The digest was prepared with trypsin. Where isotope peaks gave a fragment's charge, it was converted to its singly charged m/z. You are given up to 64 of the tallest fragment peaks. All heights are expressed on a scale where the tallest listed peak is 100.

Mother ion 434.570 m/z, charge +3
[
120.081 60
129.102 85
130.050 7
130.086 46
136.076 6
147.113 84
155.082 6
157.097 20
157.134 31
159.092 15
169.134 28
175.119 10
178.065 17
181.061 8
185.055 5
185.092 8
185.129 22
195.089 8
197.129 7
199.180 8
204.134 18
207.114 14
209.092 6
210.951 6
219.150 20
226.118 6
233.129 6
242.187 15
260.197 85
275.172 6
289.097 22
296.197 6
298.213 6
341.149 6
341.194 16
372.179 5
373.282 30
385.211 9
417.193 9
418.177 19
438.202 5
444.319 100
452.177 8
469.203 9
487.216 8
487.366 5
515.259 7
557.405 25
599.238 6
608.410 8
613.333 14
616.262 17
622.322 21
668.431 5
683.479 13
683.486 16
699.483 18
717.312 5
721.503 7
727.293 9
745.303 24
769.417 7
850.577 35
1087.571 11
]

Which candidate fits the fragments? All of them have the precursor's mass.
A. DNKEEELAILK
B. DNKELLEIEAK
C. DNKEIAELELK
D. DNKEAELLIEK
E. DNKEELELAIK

A, that is, DNKEEELAILK. Series b and y, matched ions: 8 for A, 2 for B, 3 for C, 2 for D and 5 for E.

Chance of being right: 99%
Ions assigned:
147.11,y1
260.20,y2
373.28,y3
444.32,y4
557.41,y5
487.22,b4
616.26,b5
745.30,b6
129.10,y1-H2O
130.09,y1-NH3
242.19,y2-H2O
668.43,y6-H2O
341.15,b3-NH3
469.20,b4-H2O
599.24,b5-NH3
727.29,b6-H2O
717.31,a6
298.21,internal LAI
372.18,internal EEL